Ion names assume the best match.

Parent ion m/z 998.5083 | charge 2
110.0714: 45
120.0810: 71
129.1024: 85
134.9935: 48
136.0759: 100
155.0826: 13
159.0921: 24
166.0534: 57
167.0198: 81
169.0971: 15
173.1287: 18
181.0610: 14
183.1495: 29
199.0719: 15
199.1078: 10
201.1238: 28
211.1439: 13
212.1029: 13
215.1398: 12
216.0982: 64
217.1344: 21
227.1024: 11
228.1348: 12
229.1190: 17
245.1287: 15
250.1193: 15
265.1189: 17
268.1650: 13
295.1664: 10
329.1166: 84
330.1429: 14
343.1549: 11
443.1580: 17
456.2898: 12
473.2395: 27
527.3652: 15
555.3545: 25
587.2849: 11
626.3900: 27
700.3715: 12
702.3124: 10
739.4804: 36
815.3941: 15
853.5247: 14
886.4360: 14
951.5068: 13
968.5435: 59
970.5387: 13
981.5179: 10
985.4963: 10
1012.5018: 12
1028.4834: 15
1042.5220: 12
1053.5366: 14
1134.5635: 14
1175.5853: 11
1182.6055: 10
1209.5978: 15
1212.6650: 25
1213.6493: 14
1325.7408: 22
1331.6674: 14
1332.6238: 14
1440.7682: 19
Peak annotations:
- y1 +M[Oxidation], 166.0534
- y2 +Y, 329.1166
- y3 +N, 443.1580
- y8, 1028.4834
- b4, 456.2898
- b5 +V, 555.3545
- b6 +A, 626.3900
- b7 +I, 739.4804
- b8 +N, 853.5247
- b9 +D, 968.5435
- b11 +PF, 1212.6650
- b12 +I, 1325.7408
- b13 +D, 1440.7682
- y2-64, 265.1189
- b2-17, 211.1439
- b9-17, 951.5068
- internal-DPFI, 473.2395
- internal-PFIDLN, 700.3715
- immonium F, 120.0810
- immonium Y, 136.0759
Proposed sequence: KVDIVAINDPFIDLNYM[Oxidation], probability 99%
Mods: oxidation on M17
Formula: C91H142N20O28S
Bonds covered: 12 of 16
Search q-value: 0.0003
Measured neutral mass: 1995.002 Da
Order not shown by the fragments: K1-I4, P10-F11

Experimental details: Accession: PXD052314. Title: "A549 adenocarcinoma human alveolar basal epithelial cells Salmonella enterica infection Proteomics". Organisms in this study: Escherichia coli and Homo sapiens. Conditions of this sample: strain: A549; material: cells. No enzymatic digestion preceded the measurement of these peptides. Spectra were acquired by HCD fragmentation; the instrument was Orbitrap Exploris 480.